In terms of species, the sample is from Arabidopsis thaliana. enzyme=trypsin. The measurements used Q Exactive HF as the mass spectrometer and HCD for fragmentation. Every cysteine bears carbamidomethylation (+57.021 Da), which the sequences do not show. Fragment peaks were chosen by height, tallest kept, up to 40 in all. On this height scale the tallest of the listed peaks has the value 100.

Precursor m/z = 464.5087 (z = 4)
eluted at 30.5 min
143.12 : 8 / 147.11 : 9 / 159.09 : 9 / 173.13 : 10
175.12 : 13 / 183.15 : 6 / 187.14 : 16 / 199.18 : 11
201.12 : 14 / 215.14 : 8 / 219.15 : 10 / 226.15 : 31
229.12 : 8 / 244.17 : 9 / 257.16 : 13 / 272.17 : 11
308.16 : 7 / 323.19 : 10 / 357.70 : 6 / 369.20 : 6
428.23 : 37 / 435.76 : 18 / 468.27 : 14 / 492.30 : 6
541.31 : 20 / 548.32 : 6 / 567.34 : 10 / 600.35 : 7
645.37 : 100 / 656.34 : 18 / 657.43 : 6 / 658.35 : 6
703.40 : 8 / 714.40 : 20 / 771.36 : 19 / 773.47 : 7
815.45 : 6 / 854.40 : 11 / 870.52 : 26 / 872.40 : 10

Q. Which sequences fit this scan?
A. VRGDLDDTLPKPYLPR
Estimated probability: 0.99

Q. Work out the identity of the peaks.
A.
ion	m/z
y5	645.37
b4	428.23
PK internal	226.15
y7	870.52
y12++	714.40
b5	541.31
b7	771.36
y7++	435.76
b6	656.34
TL-CO internal	187.14
DL-CO internal	201.12
y1	175.12
y2	272.17
b8-H2O	854.40
b8	872.40
y5++	323.19
DL internal	229.12
TL internal	215.14
y6	773.47
y10++	600.35
y4	548.32
y8++	492.30

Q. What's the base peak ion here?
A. The peak at m/z 645.37 comes from y5, that is, the last 5 residues (PYLPR), charge 1+.

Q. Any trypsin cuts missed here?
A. 1; cleavage was missed after R2.

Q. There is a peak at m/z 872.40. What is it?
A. The m/z 872.40 peak is b8, meaning the first 8 residues (VRGDLDDT), charge 1+.